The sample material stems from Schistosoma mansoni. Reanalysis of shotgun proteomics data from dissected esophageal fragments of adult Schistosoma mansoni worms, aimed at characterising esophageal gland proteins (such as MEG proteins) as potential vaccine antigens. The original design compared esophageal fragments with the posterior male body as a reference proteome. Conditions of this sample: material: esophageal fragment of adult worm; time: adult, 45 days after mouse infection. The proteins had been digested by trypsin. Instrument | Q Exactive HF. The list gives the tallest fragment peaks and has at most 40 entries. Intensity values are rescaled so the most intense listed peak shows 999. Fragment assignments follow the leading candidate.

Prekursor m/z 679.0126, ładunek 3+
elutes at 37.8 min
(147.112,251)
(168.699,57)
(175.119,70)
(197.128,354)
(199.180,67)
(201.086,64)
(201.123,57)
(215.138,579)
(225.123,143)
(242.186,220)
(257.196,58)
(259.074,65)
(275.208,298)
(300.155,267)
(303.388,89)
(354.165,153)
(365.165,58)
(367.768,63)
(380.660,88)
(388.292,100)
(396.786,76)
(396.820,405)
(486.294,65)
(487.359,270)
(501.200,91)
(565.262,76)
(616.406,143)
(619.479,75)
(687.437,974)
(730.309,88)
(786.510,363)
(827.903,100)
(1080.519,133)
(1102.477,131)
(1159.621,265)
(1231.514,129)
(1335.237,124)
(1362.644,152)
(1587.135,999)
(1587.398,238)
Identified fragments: {"y1+": 147.112, "y2+": 275.208, "y3+": 388.292, "y4+": 487.359, "y5+": 616.406, "y6+": 687.437, "y7+": 786.510, "y10+": 1159.621, "y2-H2O+": 257.196, "b2-H2O+": 225.123, "b3-H2O+": 354.165, "b4-H2O+": 501.200, "b6-H2O+": 730.309, "b9-H2O+": 1102.477, "b10-H2O+": 1231.514, "a2+": 215.138, "internal AE": 201.086, "internal LK": 242.186, "internal EVA": 300.155}
Candidates: {"ELEM[Oxidation]QTKDEEVAEVLKK": "very strong"}
Molecular formula: C86H147N21O33S
Theoretical neutral mass: 2034.0191 Da
Error: -1.5 ppm
Intensity explained: 57%
Cleavages seen: 8 of 16
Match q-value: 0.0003